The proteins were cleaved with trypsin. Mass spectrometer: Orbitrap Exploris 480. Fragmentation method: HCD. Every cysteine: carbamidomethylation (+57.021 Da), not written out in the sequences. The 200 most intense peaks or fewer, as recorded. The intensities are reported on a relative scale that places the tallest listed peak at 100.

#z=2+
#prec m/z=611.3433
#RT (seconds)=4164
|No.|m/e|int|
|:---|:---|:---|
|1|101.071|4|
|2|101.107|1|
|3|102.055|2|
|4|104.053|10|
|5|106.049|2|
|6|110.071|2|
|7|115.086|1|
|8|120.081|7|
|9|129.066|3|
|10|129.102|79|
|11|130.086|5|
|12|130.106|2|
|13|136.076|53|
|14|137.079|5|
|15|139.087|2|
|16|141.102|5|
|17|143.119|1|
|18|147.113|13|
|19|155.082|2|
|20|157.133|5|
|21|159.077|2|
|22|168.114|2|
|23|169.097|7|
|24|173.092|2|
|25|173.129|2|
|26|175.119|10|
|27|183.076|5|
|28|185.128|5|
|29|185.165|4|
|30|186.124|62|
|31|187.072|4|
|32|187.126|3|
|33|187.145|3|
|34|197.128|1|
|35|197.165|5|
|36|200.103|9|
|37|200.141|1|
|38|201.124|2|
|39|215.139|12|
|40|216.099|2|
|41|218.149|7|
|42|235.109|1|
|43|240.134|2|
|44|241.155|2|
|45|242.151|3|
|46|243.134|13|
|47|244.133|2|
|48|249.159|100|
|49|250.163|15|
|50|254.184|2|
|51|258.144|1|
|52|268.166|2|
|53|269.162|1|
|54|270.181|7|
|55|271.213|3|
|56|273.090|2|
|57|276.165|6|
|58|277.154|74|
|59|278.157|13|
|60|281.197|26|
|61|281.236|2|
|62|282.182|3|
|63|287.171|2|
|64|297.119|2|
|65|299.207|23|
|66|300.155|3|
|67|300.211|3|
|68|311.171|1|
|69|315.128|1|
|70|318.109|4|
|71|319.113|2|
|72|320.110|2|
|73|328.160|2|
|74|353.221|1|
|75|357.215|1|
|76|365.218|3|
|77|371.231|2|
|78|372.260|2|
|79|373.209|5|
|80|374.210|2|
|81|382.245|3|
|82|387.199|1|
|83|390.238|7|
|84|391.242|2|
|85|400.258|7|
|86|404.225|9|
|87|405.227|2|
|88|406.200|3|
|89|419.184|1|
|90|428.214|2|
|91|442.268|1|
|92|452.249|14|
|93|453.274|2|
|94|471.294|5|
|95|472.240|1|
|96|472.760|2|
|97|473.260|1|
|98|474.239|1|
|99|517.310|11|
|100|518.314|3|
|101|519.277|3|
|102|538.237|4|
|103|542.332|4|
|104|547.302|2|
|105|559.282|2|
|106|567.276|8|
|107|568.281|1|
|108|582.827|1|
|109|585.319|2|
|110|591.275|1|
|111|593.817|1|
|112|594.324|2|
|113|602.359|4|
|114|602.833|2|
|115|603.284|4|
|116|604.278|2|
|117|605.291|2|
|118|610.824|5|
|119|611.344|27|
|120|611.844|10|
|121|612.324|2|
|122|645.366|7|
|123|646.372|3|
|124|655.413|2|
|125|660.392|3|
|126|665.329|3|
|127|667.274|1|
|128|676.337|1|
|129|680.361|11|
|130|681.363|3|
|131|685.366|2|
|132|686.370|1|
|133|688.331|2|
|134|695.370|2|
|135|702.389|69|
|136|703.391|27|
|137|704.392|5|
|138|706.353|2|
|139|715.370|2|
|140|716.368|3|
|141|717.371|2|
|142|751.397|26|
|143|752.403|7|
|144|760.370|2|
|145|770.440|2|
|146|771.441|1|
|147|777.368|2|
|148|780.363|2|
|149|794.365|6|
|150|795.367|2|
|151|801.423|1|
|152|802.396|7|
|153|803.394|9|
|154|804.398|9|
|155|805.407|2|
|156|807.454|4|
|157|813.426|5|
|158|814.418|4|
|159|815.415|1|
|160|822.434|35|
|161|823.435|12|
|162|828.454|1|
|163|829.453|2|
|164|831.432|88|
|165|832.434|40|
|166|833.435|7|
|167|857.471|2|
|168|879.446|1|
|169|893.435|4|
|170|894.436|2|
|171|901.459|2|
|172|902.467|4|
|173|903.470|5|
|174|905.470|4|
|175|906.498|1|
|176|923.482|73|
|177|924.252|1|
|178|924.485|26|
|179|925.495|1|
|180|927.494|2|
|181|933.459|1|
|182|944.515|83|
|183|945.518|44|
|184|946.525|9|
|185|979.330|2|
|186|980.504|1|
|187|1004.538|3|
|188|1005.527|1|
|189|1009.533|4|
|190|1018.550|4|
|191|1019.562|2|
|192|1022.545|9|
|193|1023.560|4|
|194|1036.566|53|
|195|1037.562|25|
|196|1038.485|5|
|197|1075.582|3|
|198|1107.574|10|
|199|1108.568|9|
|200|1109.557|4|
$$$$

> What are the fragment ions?
y1 at 147.11; y2 at 218.15; y3 at 365.22; y4 at 452.25; y5 at 567.28; y6 at 680.36; y7 at 751.40; y8 at 822.43; y9 at 923.48; y10 at 1036.57; b2 at 186.12; b3 at 299.21; b4 at 400.26; b5 at 471.29; b6 at 542.33; b7 at 655.41; b8 at 770.44; b9 at 857.47; b10 at 1004.54; b11 at 1075.58; y1-H2O at 129.10; y1-NH3 at 130.09; y2-H2O at 200.14; y2-NH3 at 201.12; y9-H2O at 905.47; y10-H2O at 1018.55; b2-H2O at 168.11; b2-NH3 at 169.10; b3-H2O at 281.20; b3-NH3 at 282.18; b4-H2O at 382.25; a3 at 271.21; a4 at 372.26; p-NH3++ at 602.83; p++ at 611.34; int ALD at 300.16; int LTAA at 357.22; immonium K at 101.11; immonium F at 120.08; y1-H2O isotope at 130.11; b2 isotope at 187.13; b3 isotope at 300.21; y5 isotope at 568.28; p++ isotope at 611.84; y6 isotope at 681.36; y7 isotope at 752.40; b8 isotope at 771.44; y8 isotope at 823.44; y9 isotope at 924.49; y9 2nd isotope at 925.50; y10-H2O isotope at 1019.56; y10 isotope at 1037.56

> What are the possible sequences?
1. GKLTAALDSFAK: 99%
Further peaks fit a co-eluting peptide: LYIEGQLQTR (2+), giving y1 at 175.12; y2 at 276.17; b2 at 277.15; b3 at 390.24; y3 at 404.23; y4 at 517.31; b4 at 519.28; y5 at 645.37; y6 at 702.39; y7 at 831.43; y8 at 944.52; y9 at 1107.57